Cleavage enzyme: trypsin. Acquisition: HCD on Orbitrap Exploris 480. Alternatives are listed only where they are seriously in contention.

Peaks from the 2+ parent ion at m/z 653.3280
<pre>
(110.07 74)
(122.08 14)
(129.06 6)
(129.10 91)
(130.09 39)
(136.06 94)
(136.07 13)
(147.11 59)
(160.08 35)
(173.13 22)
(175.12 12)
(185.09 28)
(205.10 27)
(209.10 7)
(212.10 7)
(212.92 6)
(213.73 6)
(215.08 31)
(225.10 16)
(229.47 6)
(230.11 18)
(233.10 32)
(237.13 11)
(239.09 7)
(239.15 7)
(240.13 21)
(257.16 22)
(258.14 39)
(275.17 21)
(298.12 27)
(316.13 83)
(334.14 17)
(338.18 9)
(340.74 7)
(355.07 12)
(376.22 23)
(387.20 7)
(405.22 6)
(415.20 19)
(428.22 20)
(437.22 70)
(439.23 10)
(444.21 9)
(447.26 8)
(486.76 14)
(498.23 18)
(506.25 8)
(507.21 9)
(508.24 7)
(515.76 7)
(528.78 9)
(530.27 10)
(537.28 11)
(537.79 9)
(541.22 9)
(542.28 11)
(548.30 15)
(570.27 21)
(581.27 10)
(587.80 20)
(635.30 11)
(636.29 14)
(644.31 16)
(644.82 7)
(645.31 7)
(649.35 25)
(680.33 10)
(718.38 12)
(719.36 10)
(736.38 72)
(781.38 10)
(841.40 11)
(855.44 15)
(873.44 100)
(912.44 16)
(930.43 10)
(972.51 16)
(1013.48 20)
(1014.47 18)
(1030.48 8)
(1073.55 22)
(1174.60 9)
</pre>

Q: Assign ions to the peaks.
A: {"y1": 147.11, "y2": 275.17, "y3": 376.22, "y4": 447.26, "y5": 548.30, "y6": 649.35, "y7": 736.38, "y8": 873.44, "y8(2+)": 437.22, "y9": 972.51, "y9(2+)": 486.76, "y10": 1073.55, "y10(2+)": 537.28, "y11": 1174.60, "y11(2+)": 587.80, "b2": 233.10, "b3": 334.14, "b5": 570.27, "b9": 930.43, "y1-H2O": 129.10, "y1-NH3": 130.09, "y2-H2O": 257.16, "y2-NH3": 258.14, "y7-NH3": 719.36, "y8-H2O": 855.44, "y8-H2O(2+)": 428.22, "b2-H2O": 215.08, "b3-H2O": 316.13, "b4-H2O": 415.20, "b10-H2O": 1013.48, "a2": 205.10, "a5": 542.28, "prec-H2O(2+)": 644.31, "internal TQ-H2O": 212.10, "internal HS": 225.10, "internal TQ": 230.11, "internal VH": 237.13, "internal TVH": 338.18, "internal TTVH": 439.23, "imm. H": 110.07}

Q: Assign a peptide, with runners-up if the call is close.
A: MTTVHSTTATQK
Certainty: very strong, 99%
Alternatives: none found

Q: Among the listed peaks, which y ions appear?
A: y1, y2, y3, y4, y5, y6, y7, y8, y9, y10 and y11.

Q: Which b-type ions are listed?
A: b2, b3, b5 and b9.

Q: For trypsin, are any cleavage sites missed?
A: No missed cleavages.